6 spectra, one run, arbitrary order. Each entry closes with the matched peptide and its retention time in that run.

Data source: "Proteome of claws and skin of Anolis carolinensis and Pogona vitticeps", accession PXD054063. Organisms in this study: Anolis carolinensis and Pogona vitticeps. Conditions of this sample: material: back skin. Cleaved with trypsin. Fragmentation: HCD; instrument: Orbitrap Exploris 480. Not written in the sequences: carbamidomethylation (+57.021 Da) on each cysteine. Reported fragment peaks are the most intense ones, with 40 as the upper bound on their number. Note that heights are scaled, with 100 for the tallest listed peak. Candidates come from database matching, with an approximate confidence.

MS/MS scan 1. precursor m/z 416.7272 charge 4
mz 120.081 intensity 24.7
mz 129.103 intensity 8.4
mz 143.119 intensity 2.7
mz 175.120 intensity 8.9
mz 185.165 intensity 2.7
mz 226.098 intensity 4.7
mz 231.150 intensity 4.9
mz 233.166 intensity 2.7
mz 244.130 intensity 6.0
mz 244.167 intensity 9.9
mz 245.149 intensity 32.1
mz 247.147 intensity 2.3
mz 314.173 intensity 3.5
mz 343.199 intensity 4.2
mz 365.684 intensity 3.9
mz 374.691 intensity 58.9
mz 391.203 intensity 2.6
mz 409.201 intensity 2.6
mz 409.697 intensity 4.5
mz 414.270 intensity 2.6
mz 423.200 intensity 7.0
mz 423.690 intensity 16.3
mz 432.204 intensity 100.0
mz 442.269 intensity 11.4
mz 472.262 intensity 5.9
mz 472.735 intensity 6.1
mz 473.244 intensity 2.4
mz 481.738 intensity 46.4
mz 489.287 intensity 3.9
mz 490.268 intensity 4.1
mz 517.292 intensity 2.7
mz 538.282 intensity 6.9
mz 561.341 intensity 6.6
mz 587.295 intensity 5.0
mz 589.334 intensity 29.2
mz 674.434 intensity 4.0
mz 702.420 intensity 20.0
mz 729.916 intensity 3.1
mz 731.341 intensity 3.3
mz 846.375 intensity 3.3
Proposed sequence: KDVVFLVDGSDGTRR, 99%
Assignments: 120.08 = imm. F, 175.12 = y1, 244.13 = b2, 245.15 = y4^2, 247.15 = VF internal, 314.17 = DVV internal, 343.20 = b3, 365.68 = y7-H2O^2, 374.69 = y7^2, 414.27 = a4, 423.20 = y8-H2O^2, 423.69 = y8-NH3^2, 432.20 = y8^2, 442.27 = b4, 472.26 = y4-NH3, 472.74 = y9-H2O^2, 481.74 = y9^2, 489.29 = y4, 538.28 = y10^2, 561.34 = a5, 587.30 = y5-NH3, 589.33 = b5, 702.42 = b6, 731.34 = y7-NH3, 846.38 = y8-NH3
RT: 42.2 min

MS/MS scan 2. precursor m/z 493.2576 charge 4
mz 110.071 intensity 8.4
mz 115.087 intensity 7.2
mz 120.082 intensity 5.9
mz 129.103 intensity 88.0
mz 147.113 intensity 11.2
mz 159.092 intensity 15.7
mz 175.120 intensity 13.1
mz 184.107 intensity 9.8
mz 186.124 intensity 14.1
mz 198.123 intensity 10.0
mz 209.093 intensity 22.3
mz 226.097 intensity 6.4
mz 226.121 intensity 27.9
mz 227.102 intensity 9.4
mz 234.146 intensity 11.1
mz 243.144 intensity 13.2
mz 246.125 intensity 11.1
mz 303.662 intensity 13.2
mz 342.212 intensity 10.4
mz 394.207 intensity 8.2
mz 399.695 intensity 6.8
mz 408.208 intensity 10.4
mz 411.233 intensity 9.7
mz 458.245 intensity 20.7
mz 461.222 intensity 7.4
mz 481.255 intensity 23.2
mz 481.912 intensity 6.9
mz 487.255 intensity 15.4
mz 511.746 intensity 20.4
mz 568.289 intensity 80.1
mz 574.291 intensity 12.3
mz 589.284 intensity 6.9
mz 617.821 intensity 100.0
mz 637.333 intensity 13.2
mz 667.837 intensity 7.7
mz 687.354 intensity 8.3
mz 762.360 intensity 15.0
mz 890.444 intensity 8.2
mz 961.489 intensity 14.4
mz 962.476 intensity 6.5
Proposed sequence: GKPQPEVSWAKDNADLSK, 99%
Assignments: 129.10 = y1-H2O, 147.11 = y1, 159.09 = imm. W, 186.12 = b2, 234.15 = y2, 394.21 = b4-NH3, 411.23 = b4, 481.26 = y9^2, 574.29 = y10^2, 637.33 = b6, 762.36 = y7, 890.44 = y8, 961.49 = y9
RT: 36.8 min

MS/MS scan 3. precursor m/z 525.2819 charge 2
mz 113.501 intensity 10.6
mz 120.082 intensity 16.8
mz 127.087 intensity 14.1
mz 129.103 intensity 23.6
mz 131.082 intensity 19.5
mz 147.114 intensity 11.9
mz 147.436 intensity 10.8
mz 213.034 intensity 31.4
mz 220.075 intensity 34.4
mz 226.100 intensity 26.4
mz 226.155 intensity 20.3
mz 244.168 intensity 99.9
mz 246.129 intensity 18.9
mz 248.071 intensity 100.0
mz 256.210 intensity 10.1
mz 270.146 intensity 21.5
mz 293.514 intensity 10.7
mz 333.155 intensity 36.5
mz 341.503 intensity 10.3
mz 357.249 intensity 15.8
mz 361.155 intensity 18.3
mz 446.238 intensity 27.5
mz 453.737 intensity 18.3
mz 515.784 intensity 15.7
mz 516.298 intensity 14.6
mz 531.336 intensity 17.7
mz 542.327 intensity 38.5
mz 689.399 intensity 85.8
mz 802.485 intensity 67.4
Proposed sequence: SCLFGQLPK, 99%
Assignments: 120.08 = imm. F, 129.10 = y1-H2O, 147.11 = y1, 220.08 = a2, 226.16 = y2-H2O, 244.17 = y2, 248.07 = b2, 333.16 = a3, 357.25 = y3, 361.16 = b3, 446.24 = LFGQ internal, 542.33 = y5, 689.40 = y6, 802.49 = y7
RT: 62.7 min

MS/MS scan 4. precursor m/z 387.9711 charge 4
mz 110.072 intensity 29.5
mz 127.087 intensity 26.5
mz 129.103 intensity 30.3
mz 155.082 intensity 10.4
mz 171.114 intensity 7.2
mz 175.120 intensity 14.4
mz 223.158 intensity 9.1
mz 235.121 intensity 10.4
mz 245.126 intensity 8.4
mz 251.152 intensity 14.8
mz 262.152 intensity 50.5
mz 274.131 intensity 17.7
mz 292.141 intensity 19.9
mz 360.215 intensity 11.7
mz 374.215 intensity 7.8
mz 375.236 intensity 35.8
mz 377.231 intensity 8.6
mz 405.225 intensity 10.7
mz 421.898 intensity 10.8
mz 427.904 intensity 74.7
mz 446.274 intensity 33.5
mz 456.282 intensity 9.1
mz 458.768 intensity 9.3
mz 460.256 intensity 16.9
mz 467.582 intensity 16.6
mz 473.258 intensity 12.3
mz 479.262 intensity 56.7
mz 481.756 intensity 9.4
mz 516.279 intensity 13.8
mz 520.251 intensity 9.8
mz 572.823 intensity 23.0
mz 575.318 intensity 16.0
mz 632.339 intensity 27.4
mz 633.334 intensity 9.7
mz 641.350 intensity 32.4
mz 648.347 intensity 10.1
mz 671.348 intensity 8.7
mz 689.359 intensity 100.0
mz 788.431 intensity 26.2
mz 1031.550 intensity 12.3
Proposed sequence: LGPHLDKVGGEALSR, 99%
Assignments: 110.07 = imm. H, 127.09 = GP-CO internal, 155.08 = GP internal, 171.11 = b2, 175.12 = y1, 223.16 = HL-CO internal, 235.12 = PH internal, 245.13 = y2-NH3, 251.15 = HL internal, 262.15 = y2, 292.14 = GPH internal, 375.24 = y3, 377.23 = a4, 405.23 = b4, 427.90 = y12^3, 446.27 = y4, 456.28 = LDKV internal, 458.77 = y9^2, 460.26 = y13^3, 479.26 = y14^3, 516.28 = y10^2, 572.82 = y11^2, 575.32 = y5, 632.34 = y6, 633.33 = b6, 641.35 = y12^2, 671.35 = y7-H2O, 689.36 = y7, 788.43 = y8, 1031.55 = y10
RT: 37.4 min

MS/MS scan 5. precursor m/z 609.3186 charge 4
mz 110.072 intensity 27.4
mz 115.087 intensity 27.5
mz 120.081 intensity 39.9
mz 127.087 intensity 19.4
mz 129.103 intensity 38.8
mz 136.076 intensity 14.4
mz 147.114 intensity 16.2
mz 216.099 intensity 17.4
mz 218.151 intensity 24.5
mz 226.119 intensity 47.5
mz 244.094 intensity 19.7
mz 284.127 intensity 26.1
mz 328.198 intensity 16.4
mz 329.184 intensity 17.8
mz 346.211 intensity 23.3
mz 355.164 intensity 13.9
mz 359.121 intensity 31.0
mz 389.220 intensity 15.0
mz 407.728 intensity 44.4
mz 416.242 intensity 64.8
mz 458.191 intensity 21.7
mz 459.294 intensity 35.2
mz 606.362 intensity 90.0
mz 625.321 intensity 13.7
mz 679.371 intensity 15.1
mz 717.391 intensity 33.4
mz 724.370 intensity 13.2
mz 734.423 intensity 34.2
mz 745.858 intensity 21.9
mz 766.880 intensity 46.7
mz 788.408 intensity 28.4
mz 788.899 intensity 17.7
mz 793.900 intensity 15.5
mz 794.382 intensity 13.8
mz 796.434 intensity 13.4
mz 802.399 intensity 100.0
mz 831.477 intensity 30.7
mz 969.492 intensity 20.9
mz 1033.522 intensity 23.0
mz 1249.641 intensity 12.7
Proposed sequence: NEDVIHKYHLPADAPQFIQAK, 99%
Assignments: 110.07 = imm. H, 120.08 = imm. F, 129.10 = y1-H2O, 136.08 = imm. Y, 147.11 = y1, 216.10 = a2, 218.15 = y2, 226.12 = PQ internal, 244.09 = b2, 284.13 = PAD internal, 328.20 = y3-H2O, 329.18 = y3-NH3, 346.21 = y3, 355.16 = PADA internal, 359.12 = b3, 389.22 = QFI internal, 407.73 = y7-NH3^2, 416.24 = y7^2, 458.19 = b4, 459.29 = y4, 606.36 = y5, 625.32 = b10^2, 717.39 = y6-NH3, 734.42 = y6, 766.88 = b13^2, 802.40 = b14^2, 831.48 = y7, 1249.64 = b10
RT: 61.0 min

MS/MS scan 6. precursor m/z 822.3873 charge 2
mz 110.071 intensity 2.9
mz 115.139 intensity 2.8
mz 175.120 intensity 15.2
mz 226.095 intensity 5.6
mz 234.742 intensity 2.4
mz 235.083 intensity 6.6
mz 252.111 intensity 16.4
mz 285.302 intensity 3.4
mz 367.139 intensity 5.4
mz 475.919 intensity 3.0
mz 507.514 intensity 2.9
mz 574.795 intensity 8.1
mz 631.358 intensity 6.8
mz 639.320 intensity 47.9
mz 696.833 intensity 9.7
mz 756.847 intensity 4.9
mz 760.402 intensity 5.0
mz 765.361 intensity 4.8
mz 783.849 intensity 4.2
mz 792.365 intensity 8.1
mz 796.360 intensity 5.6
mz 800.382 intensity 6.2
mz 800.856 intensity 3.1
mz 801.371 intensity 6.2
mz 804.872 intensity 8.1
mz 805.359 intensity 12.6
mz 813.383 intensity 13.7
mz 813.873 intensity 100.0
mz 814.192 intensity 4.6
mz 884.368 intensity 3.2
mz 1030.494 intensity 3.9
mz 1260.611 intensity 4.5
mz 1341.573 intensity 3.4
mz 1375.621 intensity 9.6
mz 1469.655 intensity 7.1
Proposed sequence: NHDETMRELQSQR, 99%
Assignments: 110.07 = imm. H, 175.12 = y1, 235.08 = b2-NH3, 252.11 = b2, 367.14 = b3, 574.80 = y9^2, 631.36 = y5, 639.32 = y10^2, 696.83 = y11^2, 756.85 = y12-NH3^2, 760.40 = y6, 765.36 = y12^2, 813.38 = prec-H2O^2, 813.87 = prec-NH3^2, 884.37 = b7, 1260.61 = y10-NH3, 1341.57 = b11, 1375.62 = y11-NH3, 1469.66 = b12
RT: 22.9 min